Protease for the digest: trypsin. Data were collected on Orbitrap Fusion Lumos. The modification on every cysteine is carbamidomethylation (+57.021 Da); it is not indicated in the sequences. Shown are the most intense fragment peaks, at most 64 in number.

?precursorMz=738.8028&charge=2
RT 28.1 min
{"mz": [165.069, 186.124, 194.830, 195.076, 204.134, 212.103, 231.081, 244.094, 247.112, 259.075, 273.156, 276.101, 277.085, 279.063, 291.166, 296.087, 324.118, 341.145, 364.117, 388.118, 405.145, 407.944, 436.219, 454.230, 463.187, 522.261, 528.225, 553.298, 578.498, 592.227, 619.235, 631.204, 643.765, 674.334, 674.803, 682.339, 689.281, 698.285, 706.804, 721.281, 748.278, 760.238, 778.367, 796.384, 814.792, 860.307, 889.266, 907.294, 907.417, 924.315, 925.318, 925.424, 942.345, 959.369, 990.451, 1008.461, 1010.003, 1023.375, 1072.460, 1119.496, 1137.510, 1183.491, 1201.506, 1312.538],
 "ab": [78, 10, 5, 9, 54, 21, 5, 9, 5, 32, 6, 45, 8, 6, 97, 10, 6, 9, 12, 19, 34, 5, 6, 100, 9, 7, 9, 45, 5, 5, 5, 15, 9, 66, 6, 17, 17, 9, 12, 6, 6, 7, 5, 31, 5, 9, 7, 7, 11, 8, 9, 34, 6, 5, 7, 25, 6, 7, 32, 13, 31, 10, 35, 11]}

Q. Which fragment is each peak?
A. y2 = 204.134 | y3 = 291.166 | y4 = 454.230 | y5 = 553.298 | y6 = 682.339 | y7 = 796.384 | y8 = 925.424 | y9 = 1072.460 | y10 = 1201.506 | b2 = 276.101 | b3 = 405.145 | b7 = 924.315 | b8 = 1023.375 | y2-18 = 186.124 | y3-18 = 273.156 | y4-18 = 436.219 | y7-18 = 778.367 | y8-18 = 907.417 | y9-64 = 1008.461 | y9-17^2 = 528.225 | y10-64 = 1137.510 | y10-18 = 1183.491 | y11-17 = 1312.538 | b2-64 = 212.103 | b2-17 = 259.075 | b3-64 = 341.145 | b3-17 = 388.118 | b7-64 = 860.307 | parent-64^2 = 706.804 | internal-EN = 244.094 | internal-EM[+15.9949] = 277.085 | b7 iso1 = 925.318

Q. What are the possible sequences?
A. M[+15.9949]QEM[+15.9949]ENEVYSGK - secure, 99%

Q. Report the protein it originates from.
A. Orn/Arg/Lys decarboxylase, putative (EHI_098380, C4LXC0), residues 742 to 753.

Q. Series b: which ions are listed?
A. b2, b3, b7 and b8.